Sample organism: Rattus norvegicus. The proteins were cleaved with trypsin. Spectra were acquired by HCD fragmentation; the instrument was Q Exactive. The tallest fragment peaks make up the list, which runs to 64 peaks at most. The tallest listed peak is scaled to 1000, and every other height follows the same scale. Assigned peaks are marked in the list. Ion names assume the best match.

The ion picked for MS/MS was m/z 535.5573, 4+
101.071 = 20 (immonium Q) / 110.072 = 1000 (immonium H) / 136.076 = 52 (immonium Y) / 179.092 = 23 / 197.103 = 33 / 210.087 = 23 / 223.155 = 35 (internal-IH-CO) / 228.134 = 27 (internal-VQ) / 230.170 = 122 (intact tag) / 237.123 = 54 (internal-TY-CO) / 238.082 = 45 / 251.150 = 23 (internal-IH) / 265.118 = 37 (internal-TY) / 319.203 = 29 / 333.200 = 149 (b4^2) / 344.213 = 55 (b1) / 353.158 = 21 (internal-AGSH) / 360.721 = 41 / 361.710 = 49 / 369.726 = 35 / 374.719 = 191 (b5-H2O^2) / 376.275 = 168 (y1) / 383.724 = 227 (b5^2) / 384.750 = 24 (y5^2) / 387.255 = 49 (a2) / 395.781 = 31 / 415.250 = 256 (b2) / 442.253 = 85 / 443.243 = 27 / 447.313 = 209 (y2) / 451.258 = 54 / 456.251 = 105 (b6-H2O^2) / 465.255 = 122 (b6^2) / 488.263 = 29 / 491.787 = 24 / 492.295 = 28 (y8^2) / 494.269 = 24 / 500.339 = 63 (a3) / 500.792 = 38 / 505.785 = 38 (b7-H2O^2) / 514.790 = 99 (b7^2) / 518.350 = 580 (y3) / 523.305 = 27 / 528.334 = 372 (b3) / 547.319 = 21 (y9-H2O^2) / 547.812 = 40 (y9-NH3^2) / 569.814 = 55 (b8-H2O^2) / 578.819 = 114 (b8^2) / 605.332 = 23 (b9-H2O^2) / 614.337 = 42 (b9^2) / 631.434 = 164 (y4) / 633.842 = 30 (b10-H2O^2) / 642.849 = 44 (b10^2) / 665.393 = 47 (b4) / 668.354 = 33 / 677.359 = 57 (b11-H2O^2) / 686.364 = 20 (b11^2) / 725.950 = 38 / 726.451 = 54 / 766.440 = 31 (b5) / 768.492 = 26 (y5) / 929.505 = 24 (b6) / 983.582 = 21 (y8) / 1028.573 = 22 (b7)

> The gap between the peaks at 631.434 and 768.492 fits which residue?
The gap equals 137.058 and corresponds to histidine (H), which has a residue mass of 137.059.

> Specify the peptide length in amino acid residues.
A total of 16 residues.

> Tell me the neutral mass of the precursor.
2138.200 Da, found by subtracting 1.00728 from the m/z and multiplying the difference by 4.

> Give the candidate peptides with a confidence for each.
* [TMT6plex]-NAIHTYVQAGSHIAAK[TMT6plex], 0.99

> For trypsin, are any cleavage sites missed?
Zero missed sites.

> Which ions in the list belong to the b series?
b1, b2, b3, b4, b5, b6, b7, b8, b9, b10 and b11.

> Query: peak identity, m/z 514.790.
m/z 514.790, ion b7^2, the first 7 residues (NAIHTYV), charge 2+.